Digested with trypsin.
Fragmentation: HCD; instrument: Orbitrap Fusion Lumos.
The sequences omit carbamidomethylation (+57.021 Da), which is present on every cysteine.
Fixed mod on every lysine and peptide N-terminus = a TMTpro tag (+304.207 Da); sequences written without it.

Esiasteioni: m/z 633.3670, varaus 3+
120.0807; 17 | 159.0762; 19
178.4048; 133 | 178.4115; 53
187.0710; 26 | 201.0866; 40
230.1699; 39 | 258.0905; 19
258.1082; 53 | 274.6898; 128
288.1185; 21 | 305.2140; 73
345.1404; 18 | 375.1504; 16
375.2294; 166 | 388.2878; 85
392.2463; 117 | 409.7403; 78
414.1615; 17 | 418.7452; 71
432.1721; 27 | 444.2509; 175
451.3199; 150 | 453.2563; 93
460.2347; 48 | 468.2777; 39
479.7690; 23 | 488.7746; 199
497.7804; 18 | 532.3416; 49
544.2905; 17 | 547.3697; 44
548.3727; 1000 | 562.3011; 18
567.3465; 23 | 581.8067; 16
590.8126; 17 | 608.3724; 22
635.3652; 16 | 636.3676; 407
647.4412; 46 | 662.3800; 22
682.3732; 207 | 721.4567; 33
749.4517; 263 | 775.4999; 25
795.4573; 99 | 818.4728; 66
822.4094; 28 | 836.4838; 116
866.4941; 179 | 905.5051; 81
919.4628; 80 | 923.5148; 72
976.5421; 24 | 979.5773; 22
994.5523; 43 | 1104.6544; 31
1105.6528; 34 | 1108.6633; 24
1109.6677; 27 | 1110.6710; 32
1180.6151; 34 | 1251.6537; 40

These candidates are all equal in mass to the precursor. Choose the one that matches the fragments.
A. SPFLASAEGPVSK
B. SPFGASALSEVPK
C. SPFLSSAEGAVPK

SPFLSSAEGAVPK (C).

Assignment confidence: 99%
Fragment matches: 120.0807 [imm F], 159.0762 [internal SA], 187.0710 [internal EG], 201.0866 [internal AE], 258.1082 [internal AEG], 274.6898 [y(2)++], 288.1185 [internal SAE], 305.2140 [tag ion], 345.1404 [internal SAEG], 375.1504 [internal SSAE], 392.2463 [b(1)], 451.3199 [y(1)], 548.3727 [y(2)], 608.3724 [a(3)], 636.3676 [b(3)], 647.4412 [y(3)], 721.4567 [a(4)], 749.4517 [b(4)], 775.4999 [y(5)], 818.4728 [b(5)-H2O], 836.4838 [b(5)], 905.5051 [b(6)-H2O], 923.5148 [b(6)], 976.5421 [b(7)-H2O], 994.5523 [b(7)], 1180.6151 [b(9)], 1251.6537 [b(10)]